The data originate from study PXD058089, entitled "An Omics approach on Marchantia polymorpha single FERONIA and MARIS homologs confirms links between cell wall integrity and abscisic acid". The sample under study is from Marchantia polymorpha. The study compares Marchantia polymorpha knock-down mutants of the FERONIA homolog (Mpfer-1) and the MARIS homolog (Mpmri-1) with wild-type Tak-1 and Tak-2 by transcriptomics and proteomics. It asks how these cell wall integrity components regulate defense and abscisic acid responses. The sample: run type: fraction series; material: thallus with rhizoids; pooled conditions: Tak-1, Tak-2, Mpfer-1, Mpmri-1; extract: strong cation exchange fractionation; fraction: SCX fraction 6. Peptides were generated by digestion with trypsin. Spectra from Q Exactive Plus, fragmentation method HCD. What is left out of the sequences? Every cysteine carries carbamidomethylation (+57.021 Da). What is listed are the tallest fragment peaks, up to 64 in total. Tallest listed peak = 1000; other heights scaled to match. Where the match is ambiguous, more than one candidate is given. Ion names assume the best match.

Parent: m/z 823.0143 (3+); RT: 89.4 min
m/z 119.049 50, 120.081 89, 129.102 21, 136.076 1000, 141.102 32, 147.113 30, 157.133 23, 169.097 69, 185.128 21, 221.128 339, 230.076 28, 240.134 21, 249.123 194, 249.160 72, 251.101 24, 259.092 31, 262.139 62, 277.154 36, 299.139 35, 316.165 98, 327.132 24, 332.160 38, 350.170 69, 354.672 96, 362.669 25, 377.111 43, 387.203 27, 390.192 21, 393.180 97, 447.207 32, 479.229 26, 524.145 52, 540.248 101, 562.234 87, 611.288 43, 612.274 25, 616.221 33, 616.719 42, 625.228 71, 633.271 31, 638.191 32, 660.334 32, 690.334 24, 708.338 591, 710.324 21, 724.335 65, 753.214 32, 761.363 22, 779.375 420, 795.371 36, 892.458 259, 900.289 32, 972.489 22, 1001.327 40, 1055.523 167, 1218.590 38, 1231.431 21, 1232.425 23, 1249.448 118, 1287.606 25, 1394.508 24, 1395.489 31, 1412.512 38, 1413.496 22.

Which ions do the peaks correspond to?
120.08 -> immonium F | 129.10 -> y1-H2O | 136.08 -> immonium Y | 141.10 -> int. AP-CO | 147.11 -> y1 | 157.13 -> int. IA-CO | 169.10 -> int. AP | 185.13 -> int. IA | 221.13 -> a2 | 230.08 -> int. DN | 240.13 -> int. APA | 249.12 -> b2 | 249.16 -> int. YI-CO | 262.14 -> y2 | 277.15 -> int. YI | 299.14 -> int. YY-CO | 316.17 -> int. PAF | 327.13 -> int. YY | 332.16 -> b3-H2O | 350.17 -> b3 | 354.67 -> y6(2+) | 377.11 -> int. DNM[Oxidation] | 387.20 -> int. APAF | 390.19 -> y7(2+) | 393.18 -> y3 | 447.21 -> int. PAFM | 479.23 -> b4-H2O | 524.15 -> int. DNM[Oxidation]M[Oxidation] | 540.25 -> y4 | 562.23 -> int. PAFMD | 611.29 -> y5 | 690.33 -> y6-H2O | 708.34 -> y6 | 724.34 -> y12(2+) | 761.36 -> y7-H2O | 779.38 -> y7 | 892.46 -> y8 | 1055.52 -> y9 | 1218.59 -> y10 | 1231.43 -> b10-H2O | 1232.43 -> b10-NH3 | 1249.45 -> b10 | 1394.51 -> b11-H2O | 1395.49 -> b11-NH3 | 1412.51 -> b11

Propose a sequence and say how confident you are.
#1 TFTFDNM[Oxidation]M[Oxidation]NDYYIAPAFMDK - high, 99%